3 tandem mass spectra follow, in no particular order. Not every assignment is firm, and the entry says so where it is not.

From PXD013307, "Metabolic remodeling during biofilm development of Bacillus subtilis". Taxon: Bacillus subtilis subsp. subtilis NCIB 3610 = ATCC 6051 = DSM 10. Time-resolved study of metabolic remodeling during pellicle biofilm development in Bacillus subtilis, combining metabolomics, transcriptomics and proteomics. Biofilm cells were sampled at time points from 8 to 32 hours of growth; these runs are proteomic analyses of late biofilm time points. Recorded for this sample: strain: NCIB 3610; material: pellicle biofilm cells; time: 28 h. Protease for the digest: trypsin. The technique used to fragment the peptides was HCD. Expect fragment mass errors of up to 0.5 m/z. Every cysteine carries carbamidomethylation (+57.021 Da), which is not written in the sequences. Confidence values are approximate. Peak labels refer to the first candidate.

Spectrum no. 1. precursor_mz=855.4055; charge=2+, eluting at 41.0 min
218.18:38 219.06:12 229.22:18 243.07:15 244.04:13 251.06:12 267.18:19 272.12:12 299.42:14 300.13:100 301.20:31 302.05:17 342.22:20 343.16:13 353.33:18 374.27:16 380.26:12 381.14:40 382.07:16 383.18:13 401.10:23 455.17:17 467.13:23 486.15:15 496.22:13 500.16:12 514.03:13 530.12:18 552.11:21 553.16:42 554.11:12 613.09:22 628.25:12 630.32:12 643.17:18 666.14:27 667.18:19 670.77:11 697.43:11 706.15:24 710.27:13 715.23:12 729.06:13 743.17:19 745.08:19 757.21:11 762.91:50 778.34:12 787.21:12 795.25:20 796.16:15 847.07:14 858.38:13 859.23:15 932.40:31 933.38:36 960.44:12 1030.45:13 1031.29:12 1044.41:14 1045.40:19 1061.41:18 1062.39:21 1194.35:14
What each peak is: 218.18 (y2), 272.12 (a3), 300.13 (b3), 381.14 (y3), 486.15 (b5), 496.22 (y4), 553.16 (y5), 554.11 (y5 M+1), 666.14 (y6), 778.34 (b7), 795.25 (y7), 932.40 (y8), 1044.41 (b9), 1061.41 (y9)
Plausible peptides: {"SVIADYEHELGDYAK": "secure"}
Modified residues: none; Explained intensity: 32%; Backbone bonds with an ion: 10 of 14; Neutral mass: 1708.796 Da; Order taken from the database: S1-I3, A4-D5, A14-K15

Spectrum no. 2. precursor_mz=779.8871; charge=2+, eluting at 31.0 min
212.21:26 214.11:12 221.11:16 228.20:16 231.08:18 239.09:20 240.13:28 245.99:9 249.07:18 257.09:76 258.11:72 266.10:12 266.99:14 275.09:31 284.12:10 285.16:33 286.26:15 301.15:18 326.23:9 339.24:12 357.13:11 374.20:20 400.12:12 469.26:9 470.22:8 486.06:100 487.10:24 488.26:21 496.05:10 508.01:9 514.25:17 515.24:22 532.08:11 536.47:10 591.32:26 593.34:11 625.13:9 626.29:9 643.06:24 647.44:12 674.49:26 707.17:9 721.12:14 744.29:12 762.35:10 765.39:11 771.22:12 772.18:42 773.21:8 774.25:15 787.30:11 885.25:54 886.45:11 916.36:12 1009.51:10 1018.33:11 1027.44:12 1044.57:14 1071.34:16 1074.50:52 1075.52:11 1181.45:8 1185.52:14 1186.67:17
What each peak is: 221.11 (a2), 231.08 (b2-H2O), 249.07 (b2), 257.09 (y2-H2O), 275.09 (y2), 357.13 (y3-NH3), 374.20 (y3), 515.24 (b4), 591.32 (y9++), 625.13 (b5-H2O), 626.29 (b5-NH3), 643.06 (b5 or b10++), 674.49 (y5), 772.18 (b6), 773.21 (b6 M+1), 787.30 (y6), 885.25 (b7), 886.45 (b7 M+1), 916.36 (y7), 1027.44 (y8-NH3), 1044.57 (y8), 1071.34 (b8), 1181.45 (y9), 1185.52 (b9)
Plausible peptides: {"FTEHQEIWNVQK": "uncertain", "FTEHQELWNVQK": "uncertain"}
These differ only by I and L, which have the same mass.
Neutral mass: 1557.760 Da

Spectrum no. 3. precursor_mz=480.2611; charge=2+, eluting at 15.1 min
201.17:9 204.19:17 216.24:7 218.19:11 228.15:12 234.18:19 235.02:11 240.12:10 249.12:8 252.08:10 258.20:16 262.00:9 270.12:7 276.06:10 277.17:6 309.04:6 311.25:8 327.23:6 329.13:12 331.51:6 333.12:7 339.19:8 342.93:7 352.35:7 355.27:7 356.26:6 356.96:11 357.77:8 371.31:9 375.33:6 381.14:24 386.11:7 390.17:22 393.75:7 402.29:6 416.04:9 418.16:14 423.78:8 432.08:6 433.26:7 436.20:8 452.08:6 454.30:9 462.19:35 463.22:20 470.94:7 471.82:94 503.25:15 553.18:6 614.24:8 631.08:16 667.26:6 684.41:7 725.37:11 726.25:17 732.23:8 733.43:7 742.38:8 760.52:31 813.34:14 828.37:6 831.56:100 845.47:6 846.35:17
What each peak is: 252.08 (y4++), 276.06 (y2), 311.25 (b3-H2O), 329.13 (b3), 390.17 (y3), 503.25 (y4), 553.18 (b5-NH3), 614.24 (y5-NH3), 667.26 (b6-NH3), 684.41 (b6), 742.38 (y6-H2O), 760.52 (y6), 813.34 (b7), 831.56 (y7)
Plausible peptides: {"KAEQLNEK": "secure"}
Modified residues: none; Explained intensity: 30%; Backbone bonds with an ion: 7 of 7; Neutral mass: 958.508 Da; Order taken from the database: none